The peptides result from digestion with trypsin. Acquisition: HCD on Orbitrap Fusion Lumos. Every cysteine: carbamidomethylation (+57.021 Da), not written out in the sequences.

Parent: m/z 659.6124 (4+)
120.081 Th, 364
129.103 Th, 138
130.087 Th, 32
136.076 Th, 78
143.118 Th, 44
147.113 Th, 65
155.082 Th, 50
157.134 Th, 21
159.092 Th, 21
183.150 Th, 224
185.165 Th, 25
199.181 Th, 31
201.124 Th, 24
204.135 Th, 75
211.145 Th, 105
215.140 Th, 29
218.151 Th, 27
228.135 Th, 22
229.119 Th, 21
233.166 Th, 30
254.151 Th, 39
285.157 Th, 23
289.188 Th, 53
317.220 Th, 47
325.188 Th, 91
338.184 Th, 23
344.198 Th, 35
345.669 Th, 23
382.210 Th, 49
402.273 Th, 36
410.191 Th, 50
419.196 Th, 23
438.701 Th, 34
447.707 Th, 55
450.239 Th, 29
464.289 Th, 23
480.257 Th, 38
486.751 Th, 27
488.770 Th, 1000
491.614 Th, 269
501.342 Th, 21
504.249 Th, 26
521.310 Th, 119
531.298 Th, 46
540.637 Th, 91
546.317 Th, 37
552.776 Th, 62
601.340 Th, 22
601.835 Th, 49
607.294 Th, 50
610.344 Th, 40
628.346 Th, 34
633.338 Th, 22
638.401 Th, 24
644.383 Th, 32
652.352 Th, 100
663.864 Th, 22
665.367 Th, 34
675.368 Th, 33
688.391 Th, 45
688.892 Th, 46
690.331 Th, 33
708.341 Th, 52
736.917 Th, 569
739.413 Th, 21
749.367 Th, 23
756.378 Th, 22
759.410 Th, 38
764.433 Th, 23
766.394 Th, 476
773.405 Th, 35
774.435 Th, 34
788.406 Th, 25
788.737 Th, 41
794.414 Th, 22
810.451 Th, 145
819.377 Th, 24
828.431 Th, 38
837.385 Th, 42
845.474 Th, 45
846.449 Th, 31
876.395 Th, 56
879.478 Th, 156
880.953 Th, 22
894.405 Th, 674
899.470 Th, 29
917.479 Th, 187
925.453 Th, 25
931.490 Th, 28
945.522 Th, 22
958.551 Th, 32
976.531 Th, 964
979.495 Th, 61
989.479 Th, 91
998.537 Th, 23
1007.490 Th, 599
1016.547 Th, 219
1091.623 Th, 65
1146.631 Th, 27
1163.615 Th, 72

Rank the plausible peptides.
KMSALLDSAVFPGVQGGPLEHVIAAK [0.99]

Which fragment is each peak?
147.11: y1
218.15: y2
289.19: y3
402.27: y4
501.34: y5
638.40: y6
1091.62: y11
546.32: y11^2
610.34: y12^2
688.39: y14^2
736.92: y15^2
491.61: y15^3
810.45: y16^2
540.64: y16^3
531.30: b5
644.38: b6
759.41: b7
846.45: b8
917.48: b9
1016.55: b10
1163.62: b11
129.10: y1-18
130.09: y1-17
201.12: y2-17
601.34: y12-18^2
601.84: y12-17^2
828.43: b8-18
899.47: b9-18
450.24: b9-18^2
998.54: b10-18
254.15: int. PGV
285.16: int. GVQ
325.19: int. GGPL
344.20: int. VFP
382.21: int. PGVQ
120.08: F immonium
688.89: y14^2 13C

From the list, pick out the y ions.
y1, y2, y3, y4, y5, y6, y11, y12, y14, y15 and y16.